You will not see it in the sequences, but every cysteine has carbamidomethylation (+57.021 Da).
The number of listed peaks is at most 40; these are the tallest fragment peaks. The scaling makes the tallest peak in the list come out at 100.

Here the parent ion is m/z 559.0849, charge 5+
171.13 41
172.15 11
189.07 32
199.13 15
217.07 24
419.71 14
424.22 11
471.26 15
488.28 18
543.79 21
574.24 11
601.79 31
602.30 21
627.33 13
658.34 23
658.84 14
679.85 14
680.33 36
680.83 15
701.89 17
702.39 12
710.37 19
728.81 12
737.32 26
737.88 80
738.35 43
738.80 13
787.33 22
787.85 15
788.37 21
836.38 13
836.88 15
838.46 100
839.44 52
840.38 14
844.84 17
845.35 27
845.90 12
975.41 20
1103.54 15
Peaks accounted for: a2 (189.07); b2-H2O (199.13); b2 (217.07); y7 2+ (419.71); y4 (471.26); y8 2+ (488.28); y10 2+ (601.79); y5 (627.33); y11 2+ (658.34); y12 2+ (701.89); y21 3+ (787.85); y7 (838.46); y7 isotope (839.44); b16 2+ or y15 2+ (844.84); y8 (975.41); b10 or y9 (1103.54)
Sequence: SETLKDNSEVGDNSLVQHPNRPLNK 99%
Molecular formula: C116H191N37O43
Mass error: -0.5 ppm
Bonds covered: 9 of 24
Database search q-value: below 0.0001
Protein match: Translation initiation factor IF-2 (infB, Q10XM3)
Residues: 140-164
Species: Trichodesmium erythraeum
Residues whose order the peaks leave open: S1-E2, T3-L4, K5-N13, V16-Q17, P19-N20, P22-K25

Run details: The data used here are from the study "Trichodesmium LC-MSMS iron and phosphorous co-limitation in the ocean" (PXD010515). Sample: Trichodesmium erythraeum IMS101. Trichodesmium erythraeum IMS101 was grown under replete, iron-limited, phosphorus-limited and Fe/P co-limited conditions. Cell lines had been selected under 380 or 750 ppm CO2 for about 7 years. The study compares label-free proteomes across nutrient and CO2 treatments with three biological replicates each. Sample details: strain: IMS101. The proteins had been digested by trypsin. Tandem mass spectra were obtained on Orbitrap Fusion. The fragment scans are low resolution (about ±0.5 m/z).